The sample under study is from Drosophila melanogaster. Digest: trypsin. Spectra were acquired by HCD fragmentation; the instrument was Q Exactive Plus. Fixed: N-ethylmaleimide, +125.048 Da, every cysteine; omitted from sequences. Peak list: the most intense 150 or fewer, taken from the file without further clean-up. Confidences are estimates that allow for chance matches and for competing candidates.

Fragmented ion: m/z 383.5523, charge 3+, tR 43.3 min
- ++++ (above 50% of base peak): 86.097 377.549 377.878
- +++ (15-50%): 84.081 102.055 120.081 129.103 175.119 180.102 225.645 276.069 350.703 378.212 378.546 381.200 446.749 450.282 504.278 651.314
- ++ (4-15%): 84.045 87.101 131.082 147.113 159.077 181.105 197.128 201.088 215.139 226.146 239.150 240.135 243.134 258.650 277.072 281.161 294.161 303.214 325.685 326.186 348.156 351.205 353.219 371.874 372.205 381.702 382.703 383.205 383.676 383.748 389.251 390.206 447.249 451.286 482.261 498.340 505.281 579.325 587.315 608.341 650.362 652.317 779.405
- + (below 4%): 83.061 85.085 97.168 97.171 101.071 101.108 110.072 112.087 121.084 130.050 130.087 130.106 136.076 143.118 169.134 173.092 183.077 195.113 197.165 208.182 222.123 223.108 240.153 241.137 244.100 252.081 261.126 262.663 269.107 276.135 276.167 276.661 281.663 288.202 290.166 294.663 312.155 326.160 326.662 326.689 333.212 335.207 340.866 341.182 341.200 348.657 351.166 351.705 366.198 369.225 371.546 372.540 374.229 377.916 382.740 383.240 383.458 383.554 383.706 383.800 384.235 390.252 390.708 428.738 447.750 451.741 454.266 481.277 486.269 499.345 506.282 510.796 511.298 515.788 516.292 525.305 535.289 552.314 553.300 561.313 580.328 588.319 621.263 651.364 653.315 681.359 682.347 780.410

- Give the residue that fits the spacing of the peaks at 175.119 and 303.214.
  The gap comes to 128.095. The residue that fits is lysine (K), residue mass 128.095.

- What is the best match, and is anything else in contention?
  {"QKIEAEFKR": "99%"}

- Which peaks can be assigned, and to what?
    84.05 immonium E-H2O
  84.08 immonium K-NH3
  85.09 immonium K-NH3 13C
  86.10 immonium L/I
  87.10 immonium L/I 13C
  101.07 a1
  101.11 immonium K
  102.06 immonium E
  112.09 immonium R-NH3
  120.08 b2-H2O++
  173.09 internal-EA-CO
  175.12 y1
  183.08 internal-EA-H2O
  201.09 internal-EA
  215.14 internal-IE-CO
  225.65 y3++
  226.15 y3++ 13C
  239.15 b2-H2O
  240.14 b2-NH3
  240.15 b2-H2O 13C
  241.14 b2-NH3 13C
  243.13 internal-IE
  276.66 b5-H2O++
  281.16 y4-H2O++
  281.66 y4-H2O++ 13C
  290.17 y4++
  303.21 y2
  325.69 y5++
  326.19 y5++ 13C
  326.69 y5++ 13C2
  340.87 y8+++
  341.18 b6-H2O++
  341.20 y8+++ 13C
  348.16 internal-AEF
  353.22 b3-NH3
  377.55 precursor-H2O+++
  377.88 precursor-NH3+++
  378.21 precursor-NH3+++ 13C
  378.55 precursor-NH3+++ 13C2
  381.20 y6-H2O++
  381.70 y6-H2O++ 13C
  383.55 precursor+++
  390.21 y6++
  390.71 y6++ 13C
  446.75 y7++
  447.25 y7++ 13C
  447.75 y7++ 13C2
  450.28 y3
  451.29 y3 13C
  481.28 b4-H2O
  482.26 b4-NH3
  510.80 y8++
  511.30 y8++ 13C
  552.31 b5-H2O
  553.30 b5-NH3
  561.31 y4-H2O
  579.33 y4
  580.33 y4 13C
  650.36 y5
  651.36 y5 13C
  681.36 b6-H2O
  682.35 b6-NH3
  779.41 y6
  780.41 y6 13C